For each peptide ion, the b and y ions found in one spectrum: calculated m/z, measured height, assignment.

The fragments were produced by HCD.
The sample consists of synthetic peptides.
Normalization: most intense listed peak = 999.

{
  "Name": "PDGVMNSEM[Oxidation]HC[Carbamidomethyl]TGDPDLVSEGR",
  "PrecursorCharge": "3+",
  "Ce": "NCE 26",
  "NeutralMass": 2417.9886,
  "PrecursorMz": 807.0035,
  "m_z": [175.119,213.087,232.140,270.108,369.177,436.727,448.215,500.217,547.283,660.367,721.820,774.282,795.338,872.447,903.375,960.397,1025.917,1044.496,1103.962,1145.543,1161.475],
  "i": [55,346,127,282,332,168,213,171,201,185,107,466,90,999,90,153,456,225,144,140,229],
  "assignment": ["y1","b2","y2","b3","b4","y8^2+","y4","b5","y5","y6","y13^2+","b14^2+","y14^2+","y8","y16^2+","y17^2+","y18^2+","y10","y20^2+","y11","y21^2+"]
}

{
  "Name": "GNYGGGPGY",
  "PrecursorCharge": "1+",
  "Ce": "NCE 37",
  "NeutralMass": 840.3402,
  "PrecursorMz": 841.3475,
  "m_z": [172.072,182.081,239.103,335.135,336.155,392.156,393.177,449.178,450.198,506.199,507.220,603.252,660.274,670.283],
  "i": [114,57,127,56,999,18,171,8,17,16,19,3,5,5],
  "assignment": ["b2","y1","y2","b3","y3","b4","y4","b5","y5","b6","y6","b7","b8","y7"]
}

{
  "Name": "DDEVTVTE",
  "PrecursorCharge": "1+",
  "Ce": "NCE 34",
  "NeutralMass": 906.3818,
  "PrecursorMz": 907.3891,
  "m_z": [148.060,231.061,249.108,348.177,360.104,449.224,459.172,560.220,659.288,760.336],
  "i": [34,390,338,15,999,13,207,167,13,8],
  "assignment": ["y1","b2","y2","y3","b3","y4","b4","b5","b6","b7"]
}

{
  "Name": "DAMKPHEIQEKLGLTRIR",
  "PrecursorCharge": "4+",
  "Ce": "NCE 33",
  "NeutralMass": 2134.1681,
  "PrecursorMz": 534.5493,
  "m_z": [175.119,187.071,288.203,340.663,358.232,405.184,414.774,442.945,461.726,478.822,485.960,531.646,543.260,543.343,563.997,606.695,607.372,650.375,654.324,663.914,680.318,728.436,796.965,809.361,845.492],
  "i": [533,188,629,125,51,310,59,75,44,212,41,434,50,376,999,309,669,300,45,374,129,462,153,50,271],
  "assignment": ["y1","b2","y2","b6^2+","y6^2+","b7^2+","y7^2+","y11^3+","b8^2+","y8^2+","y12^3+","y13^3+","b5","y9^2+","y14^3+","y15^3+","y10^2+","y16^3+","b11^2+","y11^2+","b6","y12^2+","y13^2+","b7","y14^2+"]
}

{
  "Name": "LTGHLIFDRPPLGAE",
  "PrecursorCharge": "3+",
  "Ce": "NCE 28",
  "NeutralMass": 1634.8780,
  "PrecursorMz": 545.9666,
  "m_z": [148.060,215.139,219.098,261.655,276.119,318.197,389.203,409.219,486.256,501.256,522.303,527.296,575.822,583.309,624.348,635.388,680.890,682.870,709.401,711.380,739.410,744.920,761.904,782.456,854.437,897.483,1001.505,1053.584,1114.589,1227.673],
  "i": [848,27,195,7,51,12,7,148,7,6,201,87,136,53,72,123,270,14,999,31,20,765,90,25,120,30,72,20,22,10],
  "assignment": ["y1","b2","y2","b5^2+","y3","b6^2+","y4","b4","y5","y9^2+","b5","b9^2+","b10^2+","y6","b11^2+","b6","b12^2+","y12^2+","b13^2+","y13^2+","y7","b14^2+","y14^2+","b7","y8","b8","y9","b9","y10","y11"]
}